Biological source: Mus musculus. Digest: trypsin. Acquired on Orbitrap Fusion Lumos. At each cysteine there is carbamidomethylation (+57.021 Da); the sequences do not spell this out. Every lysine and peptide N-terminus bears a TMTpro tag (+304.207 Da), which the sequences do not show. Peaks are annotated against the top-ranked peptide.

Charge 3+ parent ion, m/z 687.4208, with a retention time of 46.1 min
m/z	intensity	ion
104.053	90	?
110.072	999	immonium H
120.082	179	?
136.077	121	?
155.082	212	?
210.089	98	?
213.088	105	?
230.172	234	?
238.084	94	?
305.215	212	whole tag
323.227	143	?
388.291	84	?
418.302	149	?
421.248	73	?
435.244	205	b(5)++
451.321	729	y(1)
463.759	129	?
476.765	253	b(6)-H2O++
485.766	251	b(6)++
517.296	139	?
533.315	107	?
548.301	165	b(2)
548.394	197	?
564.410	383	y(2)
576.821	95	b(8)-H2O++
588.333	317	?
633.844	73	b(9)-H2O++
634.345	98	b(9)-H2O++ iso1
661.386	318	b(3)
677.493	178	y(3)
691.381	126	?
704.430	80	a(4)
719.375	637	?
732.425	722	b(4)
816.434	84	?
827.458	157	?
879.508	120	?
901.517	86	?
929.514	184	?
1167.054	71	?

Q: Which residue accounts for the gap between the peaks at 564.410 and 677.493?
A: Gap: 113.083 | Match: leucine or isoleucine (L/I) | Residue mass: 113.084

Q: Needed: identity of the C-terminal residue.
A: It is lysine (K).

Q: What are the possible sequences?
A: NELAHTLSNVILK, probability 0.99

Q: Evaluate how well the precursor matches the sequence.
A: The theoretical value, m/z 687.4168, yields a relative error of +5.8 ppm.